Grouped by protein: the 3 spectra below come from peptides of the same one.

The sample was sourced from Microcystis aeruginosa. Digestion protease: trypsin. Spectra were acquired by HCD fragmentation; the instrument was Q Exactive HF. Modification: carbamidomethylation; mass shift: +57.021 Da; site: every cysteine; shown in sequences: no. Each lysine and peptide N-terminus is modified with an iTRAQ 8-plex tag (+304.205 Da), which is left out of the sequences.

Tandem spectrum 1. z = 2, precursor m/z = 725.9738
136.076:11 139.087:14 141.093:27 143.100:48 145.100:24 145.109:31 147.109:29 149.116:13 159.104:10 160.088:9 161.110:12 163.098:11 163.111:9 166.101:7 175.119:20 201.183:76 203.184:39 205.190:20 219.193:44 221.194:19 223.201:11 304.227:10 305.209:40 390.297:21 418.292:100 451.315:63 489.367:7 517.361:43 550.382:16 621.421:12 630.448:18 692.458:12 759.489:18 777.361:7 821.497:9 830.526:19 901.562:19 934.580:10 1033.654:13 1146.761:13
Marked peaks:
451.315: y(1) +K
550.382: y(2) +V
621.421: y(3) +A
692.458: y(4) +A
821.497: y(5) +E
934.580: y(6) +L
1033.654: y(7) +V
418.292: b(1) +I
517.361: b(2) +V
630.448: b(3) +L
759.489: b(4) +E
830.526: b(5) +A
901.562: b(6) +A
390.297: a(1)
489.367: a(2)
305.209: whole tag
Peptide: IVLEAAVK
Reliability: 0.99

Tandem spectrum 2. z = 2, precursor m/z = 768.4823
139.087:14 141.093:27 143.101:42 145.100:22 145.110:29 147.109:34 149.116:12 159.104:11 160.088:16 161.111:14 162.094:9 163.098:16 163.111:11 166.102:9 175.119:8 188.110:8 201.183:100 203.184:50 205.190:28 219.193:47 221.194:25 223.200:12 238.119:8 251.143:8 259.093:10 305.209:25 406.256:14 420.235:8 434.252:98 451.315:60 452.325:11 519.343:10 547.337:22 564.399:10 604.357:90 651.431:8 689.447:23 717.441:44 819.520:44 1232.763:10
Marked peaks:
451.315: y(1) +K
564.399: y(2) +I
651.431: y(3) +S
819.520: y(5) +PA
434.252: b(1) +E
547.337: b(2) +I
604.357: b(3) +G
717.441: b(4) +I
406.256: a(1)
519.343: a(2)
689.447: a(4)
305.209: whole tag
Peptide: EIGIPASIK
Reliability: 0.99

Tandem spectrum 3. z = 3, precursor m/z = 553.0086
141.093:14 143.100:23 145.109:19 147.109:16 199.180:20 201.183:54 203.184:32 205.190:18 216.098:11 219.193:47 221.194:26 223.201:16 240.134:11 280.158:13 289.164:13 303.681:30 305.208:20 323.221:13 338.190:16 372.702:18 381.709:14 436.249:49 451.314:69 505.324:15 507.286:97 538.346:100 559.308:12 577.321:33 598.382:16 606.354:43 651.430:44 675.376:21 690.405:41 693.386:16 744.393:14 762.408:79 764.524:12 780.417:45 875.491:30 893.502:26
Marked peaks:
451.314: y(1) +K
538.346: y(2) +S
651.430: y(3) +L
436.249: b(1) +M
507.286: b(2) +A
606.354: b(3) +V
693.386: b(4) +S
780.417: b(5) +S
893.502: b(6) +I
675.376: b(4)-H2O
762.408: b(5)-H2O
875.491: b(6)-H2O
305.208: whole tag
Peptide: MAVSSIILSK
Reliability: 0.99

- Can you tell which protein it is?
  Aldehyde-alcohol dehydrogenase (MAE_49340, B0JW13).

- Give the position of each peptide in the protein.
  IVLEAAVK (152-159), MAVSSIILSK (229-238), EIGIPASIK (803-811).

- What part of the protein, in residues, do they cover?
  Covered residues: 27/888 (3%).